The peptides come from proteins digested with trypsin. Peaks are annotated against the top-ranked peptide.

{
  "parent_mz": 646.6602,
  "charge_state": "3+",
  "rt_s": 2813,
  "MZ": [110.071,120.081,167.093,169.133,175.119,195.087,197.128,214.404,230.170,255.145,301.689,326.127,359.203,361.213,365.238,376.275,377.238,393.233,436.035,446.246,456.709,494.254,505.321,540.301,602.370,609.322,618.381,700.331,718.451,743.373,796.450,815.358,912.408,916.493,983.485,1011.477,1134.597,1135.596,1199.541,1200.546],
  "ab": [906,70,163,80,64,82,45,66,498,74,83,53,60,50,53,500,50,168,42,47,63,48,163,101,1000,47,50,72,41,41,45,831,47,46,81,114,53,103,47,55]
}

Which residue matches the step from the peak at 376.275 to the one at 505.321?
Taking the difference yields 129.046, in agreement with glutamate (E), residue mass 129.043.

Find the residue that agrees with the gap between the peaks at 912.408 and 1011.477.
Difference 99.069, in line with valine (V) (residue mass 99.068).

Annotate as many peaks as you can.
Imm-H (110.071); Imm-F (120.081); int. GH-CO (167.093); int. PV-CO (169.133); int. GH (195.087); int. PV (197.128); cleaved tag (230.170); y3²⁺ (301.689); int. MGH (326.127); y4-H2O²⁺ (361.213); a1 (365.238); y1 (376.275); b1 (393.233); y2 (505.321); b2 (540.301); y3 (602.370); b3 (700.331); y5 (796.450); b4 (815.358); b5 (912.408); a6 (983.485); b6 (1011.477); b8 (1199.541); b8 isotope (1200.546)

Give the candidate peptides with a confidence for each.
{"[TMT6plex]-YFC[Carbamidomethyl]DPVMGHPEK[TMT6plex]": 0.99}

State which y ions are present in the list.
y1, y2, y3 and y5.